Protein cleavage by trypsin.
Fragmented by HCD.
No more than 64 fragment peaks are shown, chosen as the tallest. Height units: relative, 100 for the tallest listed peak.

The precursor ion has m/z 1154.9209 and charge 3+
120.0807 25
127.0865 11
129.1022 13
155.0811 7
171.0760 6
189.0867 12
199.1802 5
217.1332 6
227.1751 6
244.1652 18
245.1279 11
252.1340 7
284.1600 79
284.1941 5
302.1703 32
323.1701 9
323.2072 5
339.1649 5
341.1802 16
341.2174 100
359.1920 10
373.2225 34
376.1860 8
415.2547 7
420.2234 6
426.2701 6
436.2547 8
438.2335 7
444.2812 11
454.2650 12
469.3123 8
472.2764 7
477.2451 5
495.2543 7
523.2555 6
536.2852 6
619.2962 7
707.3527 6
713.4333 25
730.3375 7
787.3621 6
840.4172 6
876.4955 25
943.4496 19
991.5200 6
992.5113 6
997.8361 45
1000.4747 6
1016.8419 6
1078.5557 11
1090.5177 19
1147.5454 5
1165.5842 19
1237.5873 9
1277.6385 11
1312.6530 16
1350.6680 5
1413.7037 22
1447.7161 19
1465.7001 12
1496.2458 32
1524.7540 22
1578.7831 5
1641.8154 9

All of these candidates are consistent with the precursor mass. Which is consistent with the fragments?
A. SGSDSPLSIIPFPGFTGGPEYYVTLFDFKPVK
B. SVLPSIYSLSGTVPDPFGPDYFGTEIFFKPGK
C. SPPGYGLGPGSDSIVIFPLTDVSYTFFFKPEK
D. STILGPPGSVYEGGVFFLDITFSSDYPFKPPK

D
Matched ions (b and y): 0 for A, 0 for B, 1 for C and 20 for D.

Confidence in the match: confident, 99%
Peak assignments:
120.08  Imm-F
127.09  internal GP-CO
129.10  y1-H2O
155.08  internal GP
171.08  b2-H2O
189.09  b2
199.18  internal IL-CO
217.13  internal PF-CO
227.18  internal IL
244.17  y2
245.13  internal PF
252.13  internal GPP
284.16  b3-H2O
284.19  internal ILG
302.17  b3
323.21  y3-H2O
339.16  internal PPGS
341.18  internal PGSV
341.22  y3
373.22  internal PFK
376.19  internal FLD
415.25  b4
438.23  internal PPGSV
444.28  a5
454.27  b5-H2O
469.31  y4
472.28  b5
523.26  internal FFLD
536.29  internal YPFK
707.35  y12++
713.43  y6
876.50  y7
991.52  y8
1078.56  y9
1165.58  y10
1277.64  y22++
1312.65  y11
1413.70  y12
1447.72  y26++
1496.25  y27++
1524.75  y28++
1641.82  y14